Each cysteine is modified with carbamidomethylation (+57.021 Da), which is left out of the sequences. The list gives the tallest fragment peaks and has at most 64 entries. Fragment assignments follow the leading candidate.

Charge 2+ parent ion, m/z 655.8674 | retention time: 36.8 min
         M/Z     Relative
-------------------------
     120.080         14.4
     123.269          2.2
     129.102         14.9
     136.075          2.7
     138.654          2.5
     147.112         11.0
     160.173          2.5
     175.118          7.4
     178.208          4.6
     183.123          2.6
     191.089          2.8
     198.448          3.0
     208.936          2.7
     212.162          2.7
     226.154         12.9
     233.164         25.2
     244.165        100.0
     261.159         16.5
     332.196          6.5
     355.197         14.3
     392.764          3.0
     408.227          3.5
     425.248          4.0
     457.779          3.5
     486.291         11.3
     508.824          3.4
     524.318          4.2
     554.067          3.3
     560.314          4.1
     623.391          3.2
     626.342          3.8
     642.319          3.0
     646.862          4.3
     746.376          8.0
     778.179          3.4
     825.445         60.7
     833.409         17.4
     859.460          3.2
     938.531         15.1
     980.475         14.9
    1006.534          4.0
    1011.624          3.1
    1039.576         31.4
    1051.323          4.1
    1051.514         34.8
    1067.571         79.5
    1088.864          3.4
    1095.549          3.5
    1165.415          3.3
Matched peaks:
m/z 147.112: y1 +K
m/z 244.165: y2 +P
m/z 486.291: y4 +IE
m/z 183.123: b1 +(+26.02)-R
m/z 425.248: b3 +IE
m/z 524.318: b4 +V
m/z 623.391: b5 +V
m/z 825.445: b7 +SD
m/z 938.531: b8 +I
m/z 1067.571: b9 +E
m/z 129.102: y1-H2O
m/z 226.154: y2-H2O
m/z 355.197: y3-H2O
m/z 408.227: b3-NH3
m/z 1039.576: a9
m/z 646.862: precursor-H2O++
Call: (+26.02)-RIEVVSDIEPK (likely)
Precursor neutral mass: 1309.720 Da

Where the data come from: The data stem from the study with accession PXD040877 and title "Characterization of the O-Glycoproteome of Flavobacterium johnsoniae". The biological source of the sample is Flavobacterium johnsoniae UW101. Sample details: strain: UW101; extract: SDS-PAGE gel bands, trypsin digest. The proteins underwent trypsin digestion. Measured on Orbitrap Fusion Lumos.